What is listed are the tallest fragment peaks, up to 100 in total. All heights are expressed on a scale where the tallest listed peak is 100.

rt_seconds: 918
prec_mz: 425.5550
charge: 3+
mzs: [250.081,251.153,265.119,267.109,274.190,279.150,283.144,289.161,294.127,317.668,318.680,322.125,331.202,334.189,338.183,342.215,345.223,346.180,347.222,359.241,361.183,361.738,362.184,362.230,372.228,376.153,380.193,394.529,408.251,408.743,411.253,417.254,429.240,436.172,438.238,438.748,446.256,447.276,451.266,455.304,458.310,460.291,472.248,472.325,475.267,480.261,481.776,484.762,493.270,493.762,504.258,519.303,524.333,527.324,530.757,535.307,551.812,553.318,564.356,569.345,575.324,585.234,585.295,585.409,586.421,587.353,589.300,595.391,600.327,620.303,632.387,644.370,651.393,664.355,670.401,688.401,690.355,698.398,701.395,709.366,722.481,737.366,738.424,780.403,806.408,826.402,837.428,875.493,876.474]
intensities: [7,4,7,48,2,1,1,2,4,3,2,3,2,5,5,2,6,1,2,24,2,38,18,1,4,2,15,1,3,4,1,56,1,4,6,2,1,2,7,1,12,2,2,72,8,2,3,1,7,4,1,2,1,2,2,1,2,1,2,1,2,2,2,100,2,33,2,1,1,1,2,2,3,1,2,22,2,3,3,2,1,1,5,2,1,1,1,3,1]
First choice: GDVQHSSLLYR
Reliability: moderate, 75%
Lower-ranked matches: none in contention
Precursor neutral mass: 1273.643 Da
Matched peaks:
338.183  y2
429.240  y7-H2O 2+
438.238  y7 2+
451.266  y3
493.270  y8-H2O 2+
493.762  y8-NH3 2+
551.812  y9 2+
564.356  y4
600.327  y10-H2O 2+
651.393  y5
738.424  y6
875.493  y7

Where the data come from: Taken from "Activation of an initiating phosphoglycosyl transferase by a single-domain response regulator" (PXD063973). Material from Myxococcus xanthus DK 1622 was analysed. Recorded for this sample: strain: DK1622 background; material: cells. The digest was prepared with trypsin. Fragmentation was carried out by HCD, with Orbitrap Exploris 480 as the instrument.